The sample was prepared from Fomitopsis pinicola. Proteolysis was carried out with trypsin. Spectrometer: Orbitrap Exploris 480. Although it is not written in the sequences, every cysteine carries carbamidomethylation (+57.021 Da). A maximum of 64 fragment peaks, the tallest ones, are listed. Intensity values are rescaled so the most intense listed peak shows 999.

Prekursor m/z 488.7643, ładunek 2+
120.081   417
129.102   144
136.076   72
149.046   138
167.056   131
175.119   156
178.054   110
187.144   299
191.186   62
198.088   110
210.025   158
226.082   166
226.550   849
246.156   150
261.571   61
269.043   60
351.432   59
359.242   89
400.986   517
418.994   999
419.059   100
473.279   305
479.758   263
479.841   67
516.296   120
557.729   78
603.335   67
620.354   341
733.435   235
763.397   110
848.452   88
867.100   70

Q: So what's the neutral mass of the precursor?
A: (m/z − 1.00728) × 2 = 975.514 Da.

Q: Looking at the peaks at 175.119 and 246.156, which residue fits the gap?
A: The match is alanine (A): gap 71.037, residue mass 71.037.

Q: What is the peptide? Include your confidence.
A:
1. QDLFNIAR [very strong]

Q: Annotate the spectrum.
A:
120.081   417 [F immonium]
129.102   144 [none]
136.076   72 [none]
149.046   138 [none]
167.056   131 [none]
175.119   156 [y1]
178.054   110 [none]
187.144   299 [none]
191.186   62 [none]
198.088   110 [none]
210.025   158 [none]
226.082   166 [b2-H2O]
226.550   849 [none]
246.156   150 [y2]
261.571   61 [none]
269.043   60 [none]
351.432   59 [none]
359.242   89 [y3]
400.986   517 [none]
418.994   999 [none]
419.059   100 [none]
473.279   305 [y4]
479.758   263 [precursor-H2O++]
479.841   67 [none]
516.296   120 [none]
557.729   78 [none]
603.335   67 [y5-NH3]
620.354   341 [y5]
733.435   235 [y6]
763.397   110 [none]
848.452   88 [y7]
867.100   70 [none]

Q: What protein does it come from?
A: CCT-beta (DAEQUDRAFT_733229, A0A165L646, Daedalea quercina), residues 150 to 157; number of other genes with the same peptide: 1.

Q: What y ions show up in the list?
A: y1, y2, y3, y4, y5, y6 and y7.

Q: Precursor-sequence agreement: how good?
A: Error in ppm: +0.3 (calculated m/z 488.7642).

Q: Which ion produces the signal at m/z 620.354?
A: Assignment for m/z 620.354: y5, i.e. the last 5 residues (FNIAR), charge 1+.